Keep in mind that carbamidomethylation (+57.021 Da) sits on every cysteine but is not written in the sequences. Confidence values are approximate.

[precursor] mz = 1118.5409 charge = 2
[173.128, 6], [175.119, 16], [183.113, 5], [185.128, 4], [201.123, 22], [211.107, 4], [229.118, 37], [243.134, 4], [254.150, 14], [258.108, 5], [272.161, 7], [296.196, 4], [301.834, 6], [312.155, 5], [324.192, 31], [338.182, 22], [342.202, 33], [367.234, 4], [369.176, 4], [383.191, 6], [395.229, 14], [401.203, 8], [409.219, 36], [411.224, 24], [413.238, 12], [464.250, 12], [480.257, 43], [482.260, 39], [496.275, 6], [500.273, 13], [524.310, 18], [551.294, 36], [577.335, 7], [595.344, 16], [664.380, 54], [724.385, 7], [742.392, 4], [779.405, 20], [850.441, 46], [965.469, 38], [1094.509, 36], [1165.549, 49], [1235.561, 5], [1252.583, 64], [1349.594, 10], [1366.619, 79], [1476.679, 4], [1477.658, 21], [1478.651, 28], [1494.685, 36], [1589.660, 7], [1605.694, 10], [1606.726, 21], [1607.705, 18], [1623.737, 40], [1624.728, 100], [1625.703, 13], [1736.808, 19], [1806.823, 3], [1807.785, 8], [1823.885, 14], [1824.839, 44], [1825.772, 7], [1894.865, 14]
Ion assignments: 175.119 y1, 185.128 int LA, 201.123 a2, 211.107 b2-H2O, 229.118 b2, 243.134 int IE, 254.150 int LAS-H2O, 258.108 int EQ, 272.161 int LAS, 324.192 b3-H2O, 338.182 y2, 342.202 b3, 395.229 b4-H2O, 401.203 int ASIE, 409.219 y3, 413.238 b4, 480.257 y4, 482.260 b5-H2O, 500.273 b5, 551.294 y5, 595.344 b6-H2O, 664.380 y6, 724.385 b7-H2O, 742.392 b7, 779.405 y7, 850.441 y8, 965.469 y9, 1094.509 y10, 1165.549 y11, 1235.561 y12-NH3, 1252.583 y12, 1349.594 y13-NH3, 1366.619 y13, 1476.679 y14-H2O, 1477.658 y14-NH3, 1478.651 y14-NH3 M+1, 1494.685 y14, 1623.737 y15, 1736.808 y16, 1806.823 y17-NH3, 1894.865 y18
Proposed peptides:
  EVLASIEQNSAEDADLAAAYR 0.99
Mods: none
Explained intensity: 74%
Bond coverage: 19 of 20
Source protein: Nucleoprotein TPR/MLP1 domain-containing protein (SMACR_00642, A0A8S8ZY40)
Location: 657-677
Residues whose order the peaks leave open: E1-V2

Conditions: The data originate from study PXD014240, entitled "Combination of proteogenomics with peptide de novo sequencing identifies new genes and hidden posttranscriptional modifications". organism=Sordaria macrospora. Sample conditions: strain: R19027 (wild type); genotype: wild type; genome: PRJNA391581; material: mycelium; time: 7 days; medium: BMM liquid medium; method: trypsin digestion, pH 8. Digestion was done with trypsin.